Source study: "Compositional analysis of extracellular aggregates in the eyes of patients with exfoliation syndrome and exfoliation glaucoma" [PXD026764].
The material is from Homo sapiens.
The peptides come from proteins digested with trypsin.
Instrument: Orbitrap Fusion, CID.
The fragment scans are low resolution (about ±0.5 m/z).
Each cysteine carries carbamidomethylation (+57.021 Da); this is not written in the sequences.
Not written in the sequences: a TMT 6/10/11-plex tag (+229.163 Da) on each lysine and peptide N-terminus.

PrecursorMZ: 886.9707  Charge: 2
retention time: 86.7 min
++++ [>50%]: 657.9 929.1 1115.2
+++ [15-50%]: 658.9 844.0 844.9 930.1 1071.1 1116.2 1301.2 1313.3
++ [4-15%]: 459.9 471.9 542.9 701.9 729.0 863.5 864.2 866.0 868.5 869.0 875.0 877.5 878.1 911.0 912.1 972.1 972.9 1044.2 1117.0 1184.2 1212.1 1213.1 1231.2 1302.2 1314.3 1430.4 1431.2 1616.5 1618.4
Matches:
1. LEADAN[Deamidated]QVLEWVR [high, 98%]
PTMs: deamidation on N6
Theoretical neutral mass: 1771.9308 Da
Mass error: -2.2 ppm
Cleavages seen: 10 of 12
Species: Homo sapiens
Fragment annotation: [(459.9, "y3"), (471.9, "b2"), (542.9, "b3"), (657.9, "b4"), (658.9, "b4 13C"), (701.9, "y5"), (729.0, "b5"), (844.0, "b6"), (844.9, "b6 13C"), (877.5, "precursor-H2O(2+)"), (911.0, "y7-H2O"), (912.1, "y7-NH3"), (929.1, "y7"), (930.1, "y7 13C"), (972.1, "b7"), (972.9, "b7 13C"), (1044.2, "y8"), (1071.1, "b8"), (1115.2, "y9"), (1116.2, "y9 13C"), (1184.2, "b9"), (1212.1, "y10-H2O"), (1213.1, "y10-NH3"), (1301.2, "y11"), (1302.2, "y11 13C"), (1313.3, "b10"), (1314.3, "b10 13C"), (1430.4, "y12"), (1431.2, "y12 13C")]